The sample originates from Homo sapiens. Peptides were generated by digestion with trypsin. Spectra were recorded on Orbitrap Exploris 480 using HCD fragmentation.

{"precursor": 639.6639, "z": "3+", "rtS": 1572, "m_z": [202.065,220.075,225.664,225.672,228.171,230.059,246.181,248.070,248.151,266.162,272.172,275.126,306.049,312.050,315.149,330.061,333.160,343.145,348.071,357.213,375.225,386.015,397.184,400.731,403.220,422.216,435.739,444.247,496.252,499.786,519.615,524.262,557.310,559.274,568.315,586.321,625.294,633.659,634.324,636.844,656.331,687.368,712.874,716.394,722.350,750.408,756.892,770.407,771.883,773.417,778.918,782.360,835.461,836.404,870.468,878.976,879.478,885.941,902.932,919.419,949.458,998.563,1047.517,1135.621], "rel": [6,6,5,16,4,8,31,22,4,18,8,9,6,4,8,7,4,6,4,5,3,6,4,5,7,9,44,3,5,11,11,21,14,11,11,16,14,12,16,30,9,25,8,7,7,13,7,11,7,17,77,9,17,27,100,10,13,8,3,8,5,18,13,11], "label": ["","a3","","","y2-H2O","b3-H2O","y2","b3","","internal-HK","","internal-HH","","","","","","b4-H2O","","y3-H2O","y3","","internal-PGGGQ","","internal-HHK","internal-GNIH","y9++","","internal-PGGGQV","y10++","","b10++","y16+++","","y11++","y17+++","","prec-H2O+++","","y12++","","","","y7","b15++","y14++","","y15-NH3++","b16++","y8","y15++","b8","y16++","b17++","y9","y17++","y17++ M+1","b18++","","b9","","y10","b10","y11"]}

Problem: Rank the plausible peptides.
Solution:
#1 CGSLGNIHHKPGGGQVEVK, 99%